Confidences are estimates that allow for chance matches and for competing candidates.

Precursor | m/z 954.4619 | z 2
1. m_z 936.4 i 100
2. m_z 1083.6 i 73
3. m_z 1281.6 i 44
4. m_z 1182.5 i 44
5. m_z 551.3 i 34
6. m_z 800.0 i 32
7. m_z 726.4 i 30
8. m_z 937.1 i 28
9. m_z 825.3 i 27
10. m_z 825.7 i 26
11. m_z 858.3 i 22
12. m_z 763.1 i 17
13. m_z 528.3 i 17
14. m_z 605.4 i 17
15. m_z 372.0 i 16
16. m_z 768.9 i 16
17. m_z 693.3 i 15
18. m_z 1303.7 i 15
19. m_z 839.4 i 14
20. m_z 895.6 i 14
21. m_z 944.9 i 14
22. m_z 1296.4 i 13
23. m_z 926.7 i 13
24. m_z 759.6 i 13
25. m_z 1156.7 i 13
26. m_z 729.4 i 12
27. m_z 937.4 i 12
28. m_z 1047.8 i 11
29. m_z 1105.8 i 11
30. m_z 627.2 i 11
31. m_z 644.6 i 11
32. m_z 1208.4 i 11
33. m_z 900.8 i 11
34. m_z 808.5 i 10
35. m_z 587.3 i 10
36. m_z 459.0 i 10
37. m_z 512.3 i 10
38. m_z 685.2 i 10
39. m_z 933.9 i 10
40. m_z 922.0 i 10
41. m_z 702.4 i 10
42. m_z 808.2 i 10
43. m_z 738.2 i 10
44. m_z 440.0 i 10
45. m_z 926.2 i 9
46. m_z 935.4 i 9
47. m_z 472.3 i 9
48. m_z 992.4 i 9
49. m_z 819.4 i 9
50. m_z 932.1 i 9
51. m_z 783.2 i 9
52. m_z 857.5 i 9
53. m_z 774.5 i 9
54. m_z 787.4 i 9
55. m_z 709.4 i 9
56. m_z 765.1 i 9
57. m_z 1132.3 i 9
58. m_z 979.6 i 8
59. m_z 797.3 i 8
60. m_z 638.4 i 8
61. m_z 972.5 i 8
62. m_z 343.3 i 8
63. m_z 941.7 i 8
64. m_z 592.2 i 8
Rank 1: DNLNAVVVFPSM[Oxidation]PDVM[Oxidation]K 0.99
Elemental formula: C83H134N20O27S2
Calculated monoisotopic mass: 1906.9169 Da
Precursor mass error: -4.0 ppm
Intensity explained: 40%
From protein: magnesium chelatase (AB1Y20_016567, A0AB34ICV3)
Position in protein: 174-190
Order not shown by the fragments: D1-L3, N4-A5, P13-K17
Fragment annotation: 605.4 y_5; 839.4 y_7 +SM[Oxidation]; 936.4 y_8 +P; 1083.6 y_9 +F; 1182.5 y_10 +V; 592.2 y_10++; 1281.6 y_11 +V; 343.3 b_3 +DNL; 528.3 b_5 +NA; 726.4 b_7 +VV; 972.5 b_9 +VF; 1156.7 b_11 +PS; 1303.7 b_12 +M[Oxidation]; 587.3 y_5-H2O; 709.4 b_7-NH3; 808.5 b_8-NH3

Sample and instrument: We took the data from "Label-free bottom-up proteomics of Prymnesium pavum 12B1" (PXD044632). Derived from Prymnesium parvum. Recorded for this sample: strain: 12B1; material: lyophilized cell pellet; extract: tryptic peptides (urea/SDS lysate). Protease: trypsin. The peptide ions were fragmented by CID; the mass spectrometer was Orbitrap Fusion. MS2 resolution: low (0.5 m/z tolerance).